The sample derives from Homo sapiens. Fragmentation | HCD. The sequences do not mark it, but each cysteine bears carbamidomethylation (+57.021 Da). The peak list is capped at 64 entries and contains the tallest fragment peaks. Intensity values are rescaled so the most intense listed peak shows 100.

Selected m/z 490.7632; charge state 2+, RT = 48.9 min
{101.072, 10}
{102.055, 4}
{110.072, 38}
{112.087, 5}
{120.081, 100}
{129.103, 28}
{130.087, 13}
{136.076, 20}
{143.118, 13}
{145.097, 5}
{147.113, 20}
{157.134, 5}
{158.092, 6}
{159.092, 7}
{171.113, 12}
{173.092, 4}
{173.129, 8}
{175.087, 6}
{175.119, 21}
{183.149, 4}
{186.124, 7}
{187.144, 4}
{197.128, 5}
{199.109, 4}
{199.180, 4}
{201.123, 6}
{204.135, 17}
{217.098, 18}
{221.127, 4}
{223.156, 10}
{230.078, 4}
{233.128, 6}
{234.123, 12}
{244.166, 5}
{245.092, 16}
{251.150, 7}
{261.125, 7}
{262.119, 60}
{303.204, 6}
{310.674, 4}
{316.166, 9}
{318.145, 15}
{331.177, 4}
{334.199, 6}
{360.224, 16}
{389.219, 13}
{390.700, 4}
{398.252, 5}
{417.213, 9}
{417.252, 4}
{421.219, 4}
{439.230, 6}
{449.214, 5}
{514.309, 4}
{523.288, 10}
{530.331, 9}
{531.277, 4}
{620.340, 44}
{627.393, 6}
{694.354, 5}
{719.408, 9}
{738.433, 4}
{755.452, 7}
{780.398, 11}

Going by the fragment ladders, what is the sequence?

The precursor ion (m/z 490.7632, charge 2+) has a neutral mass of 979.512 Da.

The y ions, taken from the C-terminus, build up from water plus a proton (19.018):
y1 147.113: +128.095 = K
y2 204.135: +57.022 = G
y3 303.204: +99.069 = V
y4 360.224: +57.020 = G
y5 523.288: +163.064 = Y
y6 620.340: +97.052 = P
y7 719.408: +99.068 = V
Last y ion to whole peptide (MH+): 261.11 = tentatively F + N, order unknown

From these steps alone: <gap 261.11>VPYGVGK.

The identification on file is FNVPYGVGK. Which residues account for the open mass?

261.11 Da is FN, whose residues add up to 261.111.
Whole peptide: calculated 979.513 Da, measured 979.512.

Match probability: 0.99
Fragment ions:
120.081	immonium F
262.119	b2
620.340	y6
129.103	y1-H2O
147.113	y1
136.076	immonium Y
204.135	y2
360.224	y4
245.092	b2-NH3
318.145	int(PYG)
130.087	y1-NH3
234.123	a2
523.288	y5
417.213	int(VPYG)
719.408	y7
186.124	y2-H2O
261.125	int(PY)
303.204	y3
233.128	int(PY-CO)
197.128	int(VP)
310.674	y6^2+